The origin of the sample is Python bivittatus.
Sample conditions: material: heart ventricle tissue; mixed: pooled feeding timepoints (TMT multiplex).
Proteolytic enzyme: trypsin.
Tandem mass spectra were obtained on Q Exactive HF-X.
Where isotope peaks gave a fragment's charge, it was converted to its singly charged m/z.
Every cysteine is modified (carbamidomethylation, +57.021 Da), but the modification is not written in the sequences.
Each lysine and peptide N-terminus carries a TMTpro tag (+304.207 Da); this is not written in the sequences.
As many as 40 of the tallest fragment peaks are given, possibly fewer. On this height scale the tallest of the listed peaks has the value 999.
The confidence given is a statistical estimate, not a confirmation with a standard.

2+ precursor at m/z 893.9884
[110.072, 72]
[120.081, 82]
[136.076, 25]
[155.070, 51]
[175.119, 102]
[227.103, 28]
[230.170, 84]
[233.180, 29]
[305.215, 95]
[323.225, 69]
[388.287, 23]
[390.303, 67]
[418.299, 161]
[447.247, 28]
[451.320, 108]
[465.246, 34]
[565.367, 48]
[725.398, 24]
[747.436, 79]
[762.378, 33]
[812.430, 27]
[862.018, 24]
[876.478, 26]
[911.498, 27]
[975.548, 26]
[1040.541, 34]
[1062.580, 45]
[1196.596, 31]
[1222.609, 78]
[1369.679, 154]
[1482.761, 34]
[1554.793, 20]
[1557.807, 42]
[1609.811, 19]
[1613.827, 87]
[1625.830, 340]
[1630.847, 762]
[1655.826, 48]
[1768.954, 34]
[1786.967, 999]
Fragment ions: {"immonium F": 120.081, "y1": 175.119, "tag ion": 305.215, "a1": 390.303, "b1": 418.299, "b2": 565.367, "b3": 725.398, "y7": 747.436, "b4": 812.430, "y8": 876.478, "b5": 911.498, "y9": 975.548, "b6": 1040.541, "y10": 1062.580, "b8-H2O": 1196.596, "y11": 1222.609, "y12": 1369.679, "parent": 1786.967}
Leading candidate: LFCSVESSVLSVR 99%
Mods: only the fixed ones; Molecular formula: C72[13C]7H132N18[15N]2O24S; Calculated monoisotopic mass: 1785.9620 Da; Error: +0.2 ppm; Explained intensity: 51%; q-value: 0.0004; Protein match: Titin (TTN, A0A9F5I8Y1); Taxon: Python bivittatus; Measured neutral mass: 1785.962 Da